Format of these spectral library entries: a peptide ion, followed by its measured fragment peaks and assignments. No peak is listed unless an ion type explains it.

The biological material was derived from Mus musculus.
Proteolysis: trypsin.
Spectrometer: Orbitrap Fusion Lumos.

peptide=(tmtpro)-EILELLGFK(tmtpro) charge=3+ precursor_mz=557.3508
• 120.080=17 = imm F
• 143.117=1 = int LG-28
• 171.112=1 = int LG
• 177.102=2 = int GF-28
• 199.180=3 = int IL-28
• 205.097=1 = int GF
• 215.139=2 = int LE-28
• 227.175=1 = int IL
• 243.133=3 = int LE
• 305.214=4 = tag ion
• 406.262=2 = a1
• 434.256=15 = b1
• 451.319=36 = y1
• 519.346=3 = a2
• 547.340=30 = b2
• 598.388=20 = y2
• 632.429=2 = a3
• 655.409=51 = y3
• 660.424=33 = b3
• 761.472=6 = a4
• 768.493=8 = y4
• 789.467=100 = b4
• 874.555=3 = a5
• 884.540=1 = b5-18
• 902.550=27 = b5
• 1072.655=1 = b7
Confidence in the match: 0.99

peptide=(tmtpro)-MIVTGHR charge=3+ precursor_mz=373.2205
• 110.071=27 = imm H
• 112.087=2 = imm R-17
• 156.592=3 = y2^2
• 157.108=2 = y1-18
• 158.092=8 = y1-17
• 167.092=4 = int GH-28
• 175.118=31 = y1
• 185.103=3 = y3^2
• 195.087=9 = int GH
• 278.124=6 = int TGH-18
• 295.150=8 = y2-17
• 296.135=6 = int TGH
• 305.214=38 = tag ion
• 312.177=5 = y2
• 352.172=6 = y3-17
• 369.198=17 = y3
• 408.259=34 = a1
• 436.254=100 = b1
• 452.235=3 = y4-18
• 453.220=5 = y4-17
• 470.246=40 = y4
• 521.343=10 = a2
• 549.338=24 = b2
• 551.304=2 = y5-18
• 552.288=1 = y5-17
• 569.314=11 = y5
Confidence in the match: 0.99

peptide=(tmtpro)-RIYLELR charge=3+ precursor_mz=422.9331
• 112.087=11 = imm R-17
• 136.075=40 = imm Y
• 157.108=3 = y1-18
• 158.092=25 = y1-17
• 175.119=75 = y1
• 231.161=14 = b1^2
• 271.176=23 = y2-17
• 288.203=100 = y2
• 305.214=20 = tag ion
• 406.197=6 = int YLE
• 417.245=21 = y3
• 513.303=3 = y4-17
• 519.281=3 = int IYLE
• 530.329=35 = y4
• 557.372=21 = b2-17
• 693.392=52 = y5
• 709.467=7 = a3
• 720.435=10 = b3-17
• 737.462=11 = b3
• 806.475=50 = y6
• 822.552=20 = a4
• 850.546=10 = b4
• 951.593=23 = a5
• 979.588=27 = b5
• 1266.784=21 = p
Confidence in the match: 0.99

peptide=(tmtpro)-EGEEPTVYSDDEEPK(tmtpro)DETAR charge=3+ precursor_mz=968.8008
• 112.086=2 = imm R-17
• 136.075=12 = imm Y
• 158.092=6 = y1-17
• 159.075=2 = int GE-28
• 171.112=5 = int PT-28
• 175.118=20 = y1
• 181.096=12 = int PT-18
• 187.071=3 = int GE
• 199.107=8 = int PT
• 229.129=3 = y2-17
• 245.076=3 = int DE
• 246.155=6 = y2
• 280.165=4 = int PTV-18
• 298.175=5 = int PTV
• 305.213=13 = tag ion
• 316.113=5 = int GEE
• 318.093=3 = int SDD
• 347.203=16 = y3
• 406.261=10 = a1
• 434.256=34 = b1
• 458.234=7 = y4-18
• 476.245=80 = y4
• 481.157=3 = int YSDD
• 491.277=9 = b2
• 591.271=10 = y5
• 592.324=11 = a3
• 620.319=42 = b3
• 645.387=6 = int PK(tmtpro)D
• 721.367=22 = a4
• 731.350=3 = b4-18
• 749.361=100 = b4
• 848.396=3 = y12^2
• 919.466=7 = a6
• 929.449=21 = b6-18
• 947.464=32 = b6
• 1018.531=5 = a7
• 1023.578=4 = y6
• 1028.517=6 = b7-18
• 1029.989=3 = y15^2
• 1046.527=18 = b7
• 1103.598=12 = y7-17
• 1120.624=83 = y7
• 1209.592=5 = b8
• 1249.666=21 = y8
• 1360.693=3 = y9-18
• 1378.710=42 = y9
• 1493.736=23 = y10
• 1608.764=9 = y11
• 1695.794=15 = y12
• 1858.854=20 = y13
• 2156.024=22 = y16
• 2904.380=34 = p
Confidence in the match: 0.99